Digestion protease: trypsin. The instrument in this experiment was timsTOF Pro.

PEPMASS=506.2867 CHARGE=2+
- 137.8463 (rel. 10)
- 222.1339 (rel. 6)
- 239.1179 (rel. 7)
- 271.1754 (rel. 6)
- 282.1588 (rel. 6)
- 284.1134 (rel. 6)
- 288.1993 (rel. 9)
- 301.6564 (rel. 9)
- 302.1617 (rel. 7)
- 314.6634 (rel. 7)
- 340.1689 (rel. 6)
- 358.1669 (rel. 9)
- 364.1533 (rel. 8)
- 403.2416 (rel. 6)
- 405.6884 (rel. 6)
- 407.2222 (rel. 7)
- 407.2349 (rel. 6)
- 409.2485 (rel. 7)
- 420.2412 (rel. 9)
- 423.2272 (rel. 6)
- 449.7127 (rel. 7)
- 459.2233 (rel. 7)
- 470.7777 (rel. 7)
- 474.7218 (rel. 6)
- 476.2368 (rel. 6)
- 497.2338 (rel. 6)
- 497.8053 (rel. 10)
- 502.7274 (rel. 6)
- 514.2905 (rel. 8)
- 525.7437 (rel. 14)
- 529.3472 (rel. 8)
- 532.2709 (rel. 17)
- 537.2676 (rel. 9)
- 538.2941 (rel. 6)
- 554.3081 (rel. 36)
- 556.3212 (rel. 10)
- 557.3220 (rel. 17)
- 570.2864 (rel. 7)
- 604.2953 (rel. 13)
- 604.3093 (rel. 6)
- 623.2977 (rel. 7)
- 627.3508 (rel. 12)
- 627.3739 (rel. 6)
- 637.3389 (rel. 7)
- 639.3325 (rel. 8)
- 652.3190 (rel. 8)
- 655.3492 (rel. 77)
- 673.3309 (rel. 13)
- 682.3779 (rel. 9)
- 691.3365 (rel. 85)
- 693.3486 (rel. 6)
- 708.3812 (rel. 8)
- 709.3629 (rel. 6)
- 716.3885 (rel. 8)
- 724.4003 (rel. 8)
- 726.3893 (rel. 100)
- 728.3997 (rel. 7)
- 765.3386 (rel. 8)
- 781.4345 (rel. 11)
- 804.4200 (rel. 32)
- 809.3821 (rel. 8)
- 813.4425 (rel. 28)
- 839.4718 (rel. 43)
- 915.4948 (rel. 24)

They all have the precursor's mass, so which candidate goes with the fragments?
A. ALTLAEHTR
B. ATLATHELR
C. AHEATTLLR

Selected: B, ATLATHELR. Matches (b and y ions) = 1 for A, 6 for B and 1 for C.

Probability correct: 0.99
Ions assigned:
- y2, 288.1993
- y4, 554.3081
- y5, 655.3492
- y6, 726.3893
- y7, 839.4718
- y7++, 420.2412
- y2-NH3, 271.1754
- y4-NH3, 537.2676
- y5-H2O, 637.3389
- y6-H2O, 708.3812
- y6-NH3, 709.3629